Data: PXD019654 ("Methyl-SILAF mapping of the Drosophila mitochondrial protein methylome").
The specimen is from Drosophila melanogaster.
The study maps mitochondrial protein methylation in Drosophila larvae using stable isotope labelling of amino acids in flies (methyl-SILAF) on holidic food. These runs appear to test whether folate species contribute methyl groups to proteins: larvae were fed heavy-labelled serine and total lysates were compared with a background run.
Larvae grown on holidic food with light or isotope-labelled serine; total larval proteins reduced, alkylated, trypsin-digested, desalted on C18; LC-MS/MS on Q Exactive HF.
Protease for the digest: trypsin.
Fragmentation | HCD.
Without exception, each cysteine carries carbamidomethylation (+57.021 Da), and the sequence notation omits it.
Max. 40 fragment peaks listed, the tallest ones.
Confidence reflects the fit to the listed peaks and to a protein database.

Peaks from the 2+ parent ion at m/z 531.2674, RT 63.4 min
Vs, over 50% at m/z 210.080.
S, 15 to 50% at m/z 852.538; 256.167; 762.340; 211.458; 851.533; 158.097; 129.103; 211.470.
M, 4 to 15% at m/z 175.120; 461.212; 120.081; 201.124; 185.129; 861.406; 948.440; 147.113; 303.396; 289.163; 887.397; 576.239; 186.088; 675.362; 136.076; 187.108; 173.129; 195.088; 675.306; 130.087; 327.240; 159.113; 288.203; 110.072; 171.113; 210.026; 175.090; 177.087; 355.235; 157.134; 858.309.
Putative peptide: ISVSVDGDNR, 99%
Mods: none | Formula: C42H72N14O18 | Error: +5.0 ppm | Share of listed intensity explained: 21% | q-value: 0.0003
Labelled peaks: y(7) at 762.340 | y(1) at 175.120 | y(4) at 461.212 | b(2) at 201.124 | y(8) at 861.406 | y(9) at 948.440 | y(2) at 289.163 | y(5) at 576.239 | a(2) at 173.129 | y(6) at 675.306